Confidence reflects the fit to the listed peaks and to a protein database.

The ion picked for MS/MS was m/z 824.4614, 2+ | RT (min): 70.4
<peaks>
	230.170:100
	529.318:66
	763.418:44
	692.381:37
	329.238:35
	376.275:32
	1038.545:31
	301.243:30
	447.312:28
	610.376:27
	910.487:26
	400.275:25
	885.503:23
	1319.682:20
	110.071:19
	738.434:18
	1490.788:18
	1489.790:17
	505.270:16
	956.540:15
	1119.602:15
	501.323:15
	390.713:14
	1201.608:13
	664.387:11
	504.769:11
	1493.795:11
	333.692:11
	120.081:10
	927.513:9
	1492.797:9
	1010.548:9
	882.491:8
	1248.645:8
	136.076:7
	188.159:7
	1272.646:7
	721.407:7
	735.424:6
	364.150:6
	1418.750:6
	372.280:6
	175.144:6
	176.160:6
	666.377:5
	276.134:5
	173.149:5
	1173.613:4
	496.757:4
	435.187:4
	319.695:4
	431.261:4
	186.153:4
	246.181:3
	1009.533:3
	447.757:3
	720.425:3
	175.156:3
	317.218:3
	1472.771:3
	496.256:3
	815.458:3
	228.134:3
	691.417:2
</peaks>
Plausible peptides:
  [+229.1629]-VAEYAFQYAK[+229.1629]: very strong, 99%
Theoretical neutral mass: 1646.9074 Da
Precursor error: +0.5 ppm
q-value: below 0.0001
From protein: Probable isocitrate dehydrogenase [NAD] subunit alpha, mitochondrial (Idh3a, Q9VWH4)
Neutral mass: 1646.908 Da
Order not shown by the fragments: none
Peak identities: 120.081 F immonium, 136.076 Y immonium, 230.170 intact tag, 276.134 internal FQ, 301.243 a1, 329.238 b1, 364.150 internal AEY, 372.280 a2, 376.275 y1, 400.275 b2, 435.187 internal AEYA, 447.312 y2, 501.323 a3, 529.318 b3, 610.376 y3, 664.387 a4, 692.381 b4, 720.425 y4-18, 721.407 y4-17, 735.424 a5, 738.434 y4, 763.418 b5, 815.458 precursor-18^2, 882.491 a6, 885.503 y5, 910.487 b6, 956.540 y6, 1010.548 a7, 1038.545 b7, 1119.602 y7, 1173.613 a8, 1201.608 b8, 1248.645 y8, 1272.646 b9, 1319.682 y9

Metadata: The sample under study is from Drosophila melanogaster. Sample details: material: embryos; time: 18-24 h after egg laying; extract: anti-HA immunoprecipitation; mixed conditions: BRWD3-HA IP and Oregon-R control IP, 3 replicates each. The protease here was trypsin. Instrument = Orbitrap Fusion; fragmentation = HCD.